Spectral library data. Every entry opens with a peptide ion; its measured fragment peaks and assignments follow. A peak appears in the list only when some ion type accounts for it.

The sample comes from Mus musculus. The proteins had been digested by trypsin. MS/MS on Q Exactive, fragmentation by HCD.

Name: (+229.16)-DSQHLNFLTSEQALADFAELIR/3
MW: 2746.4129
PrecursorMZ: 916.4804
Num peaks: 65
110.072 607 imm H
120.081 170 imm F
157.134 13 internal-AL-CO
158.092 34 y1-NH3
175.119 181 y1
185.128 20 internal-AL
200.103 14 internal-QA
201.087 12 internal-AE
217.082 30 internal-SE
228.134 51 internal-LN
230.170 56 intact tag
234.124 69 internal-NF-CO
262.119 39 internal-NF
271.177 32 y2-NH3
288.203 59 y2
334.140 22 internal-ADF
345.141 22 internal-SEQ
345.197 125 b1
349.177 805 b4 2+
365.194 23 internal-HLN
375.203 48 internal-LNF
396.714 22 b5-H2O 2+
401.287 90 y3
404.234 23 a2
405.719 255 b5 2+
432.230 119 b2
453.735 57 b6-H2O 2+
454.229 48 b6-NH3 2+
462.741 999 b6 2+
527.270 38 b7-H2O 2+
527.767 50 b7-NH3 2+
530.330 49 y4
532.295 112 a3
536.275 435 b7 2+
542.279 60 b3-H2O
560.288 688 b3
584.306 19 b8-NH3 2+
592.817 90 b8 2+
601.371 46 y5
634.335 72 b9-H2O 2+
634.836 73 b9-H2O 2+ M+1
643.341 24 b9 2+
669.351 159 a4
679.332 13 b4-H2O
697.347 379 b4
742.371 33 b11-H2O 2+
748.435 315 y6
782.435 27 a5
810.430 114 b5
815.403 23 b12 2+
863.462 98 y7
896.478 13 a6
924.472 62 b6
934.500 146 y8
1043.550 13 a7
1047.584 103 y9
1071.542 58 b7
1118.623 77 y10
1229.654 24 y11-NH3
1230.657 27 y11-NH3 M+1
1246.682 24 y11
1247.679 29 y11 M+1
1462.753 26 y13
1463.752 33 y13 M+1
1563.789 31 y14
Confidence: secure, 99%

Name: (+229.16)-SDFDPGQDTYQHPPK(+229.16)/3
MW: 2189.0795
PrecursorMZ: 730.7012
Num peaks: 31
101.072 36 imm Q
110.072 763 imm H
120.081 23 imm F
136.076 230 imm Y
155.082 26 internal-PG
217.082 22 internal-DT
230.171 404 intact tag
235.119 53 internal-HP
237.168 41 y2 2+
283.140 103 internal-PGQ
285.695 136 y3 2+
292.129 12 internal-YQ
317.203 34 b1
354.224 20 y4 2+
359.249 30 y1-NH3
376.276 999 y1
398.168 97 internal-DPGQ
432.230 181 b2
473.329 485 y2
551.307 22 a3
552.370 49 y3-H2O
570.382 503 y3
579.298 67 b3
676.314 20 b4-H2O
694.325 758 b4
707.444 17 y4
848.401 40 b6
976.454 35 b7
1091.490 52 b8
1174.520 28 b9-H2O
1192.525 29 b9
Confidence: secure, 99%

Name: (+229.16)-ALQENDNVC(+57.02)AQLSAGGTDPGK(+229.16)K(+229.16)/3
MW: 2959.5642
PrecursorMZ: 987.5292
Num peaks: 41
101.071 13 imm Q
133.043 53 imm C(cam)
200.103 15 internal-AQ
204.080 58 internal-C(+57.02)A-CO
230.077 30 internal-ND
230.170 339 intact tag
232.075 51 internal-C(+57.02)A
242.149 10 internal-LQ
260.106 13 internal-VC(+57.02)
273.212 78 a1
301.207 166 b1
331.126 11 internal-GGTD
360.133 92 internal-C(+57.02)AQ
376.276 150 y1
386.296 31 a2
414.291 168 b2
444.307 999 y4 2+
493.309 12 y5-NH3 2+
512.338 37 internal-PGK(+229.16)
514.355 11 a3
542.349 193 b3
580.856 16 y7 2+
609.371 10 y8 2+
643.399 12 a4
644.884 29 y9 2+
671.392 123 b4
688.403 39 y10 2+
785.436 69 b5
883.439 14 b6-NH3
887.607 622 y4
900.461 177 b6
981.852 16 precursor-NH3 3+
997.482 17 b7-NH3
1002.639 14 y5
1014.505 194 b7
1113.573 119 b8
1217.721 35 y8
1273.605 36 b9
1288.759 32 y9
1344.640 32 b10
1375.788 40 y10
Confidence: secure, 99%

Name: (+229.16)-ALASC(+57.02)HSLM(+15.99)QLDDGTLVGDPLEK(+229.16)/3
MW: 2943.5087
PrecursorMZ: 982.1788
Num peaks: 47
110.072 246 imm H
183.149 82 internal-PL-CO
211.144 37 internal-PL
213.088 23 internal-DP
225.098 33 internal-HS
230.170 479 intact tag
273.212 70 a1
276.101 44 internal-M(+15.99)Q
301.207 120 b1
340.186 26 internal-PLE
376.276 377 y1
386.297 26 a2
389.185 36 internal-LM(+15.99)Q
414.291 149 b2
435.229 136 b6 2+
469.740 350 b7-H2O 2+
478.745 332 b7 2+
485.329 168 b3
487.308 39 y2-H2O
505.319 184 y2
526.282 197 b8-H2O 2+
535.287 103 b8 2+
554.351 35 b4-H2O
572.361 137 b4
599.799 31 b9-H2O 2+
608.806 140 b9 2+
618.403 64 y3
663.829 23 b10-H2O 2+
672.834 124 b10 2+
697.446 26 y4-H2O
704.396 91 a5
714.381 55 b5-H2O
715.455 999 y4
729.375 33 b11 2+
732.391 196 b5
786.888 44 b12 2+
830.482 32 y5
844.402 26 b13 2+
869.447 123 b6
887.506 153 y6
914.433 53 b15-H2O 2+
928.489 31 a7
956.482 78 b7
986.573 68 y7
1051.554 31 b8-H2O
1069.564 43 b8
1152.610 29 b9-CH4SO
Confidence: secure, 99%